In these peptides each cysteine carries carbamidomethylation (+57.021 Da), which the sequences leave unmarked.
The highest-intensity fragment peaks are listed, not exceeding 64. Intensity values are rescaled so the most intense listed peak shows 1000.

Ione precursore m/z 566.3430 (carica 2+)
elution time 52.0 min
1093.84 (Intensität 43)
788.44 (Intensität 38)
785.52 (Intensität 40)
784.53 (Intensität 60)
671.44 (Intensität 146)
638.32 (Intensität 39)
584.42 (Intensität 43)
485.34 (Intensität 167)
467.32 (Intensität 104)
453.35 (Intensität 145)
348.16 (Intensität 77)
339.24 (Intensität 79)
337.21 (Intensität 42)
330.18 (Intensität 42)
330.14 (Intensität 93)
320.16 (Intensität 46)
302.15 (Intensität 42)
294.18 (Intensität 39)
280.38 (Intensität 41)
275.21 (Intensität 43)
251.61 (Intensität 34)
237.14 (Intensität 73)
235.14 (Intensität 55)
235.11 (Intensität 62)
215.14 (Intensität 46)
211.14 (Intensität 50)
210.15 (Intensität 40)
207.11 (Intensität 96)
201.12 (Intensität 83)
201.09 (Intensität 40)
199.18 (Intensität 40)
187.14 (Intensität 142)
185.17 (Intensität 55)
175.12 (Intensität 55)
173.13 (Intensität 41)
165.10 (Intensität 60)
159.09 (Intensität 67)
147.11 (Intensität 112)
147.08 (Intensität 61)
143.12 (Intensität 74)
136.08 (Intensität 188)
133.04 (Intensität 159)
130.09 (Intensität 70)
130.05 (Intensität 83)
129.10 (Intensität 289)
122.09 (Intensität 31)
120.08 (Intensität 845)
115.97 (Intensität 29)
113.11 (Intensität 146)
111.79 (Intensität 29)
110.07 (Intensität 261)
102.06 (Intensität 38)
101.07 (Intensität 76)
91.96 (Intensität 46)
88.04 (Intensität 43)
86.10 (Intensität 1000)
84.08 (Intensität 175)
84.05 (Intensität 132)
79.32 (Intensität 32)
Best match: (ac)-ASFISVPLKK (secure, 99%)
Mods: acetylation on the N-terminus | Monoisotopic mass: 1130.6699 Da | Source protein: BRO1 domain-containing protein (RRG08_045765, A0AAE1AZG1) | Position in protein: 2-11
Ions assigned: 84.08 = imm K-NH3; 86.10 = imm L/I; 120.08 = imm F; 129.10 = y1-H2O; 130.09 = y1-NH3; 147.11 = y1; 173.13 = internal-IS-CO; 201.09 = b2; 201.12 = internal-IS; 207.11 = internal-SF-CO; 211.14 = internal-PL; 235.11 = internal-SF; 275.21 = y2; 320.16 = a3; 330.14 = b3-H2O; 339.24 = internal-PLK; 348.16 = b3; 485.34 = y4; 584.42 = y5; 671.44 = y6; 784.53 = y7

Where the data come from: Sample: Elysia crispata. The study characterises the protein composition of mucus secreted by the photosynthetic sea slug Elysia crispata. Mucus was collected from laboratory-reared adults as three pooled samples (seven animals each) to assess sampling reproducibility and annotate mucus protein functions. Sample details: material: mucus; time: adult. Cleavage enzyme: trypsin. The measurements used Q Exactive as the mass spectrometer and HCD for fragmentation.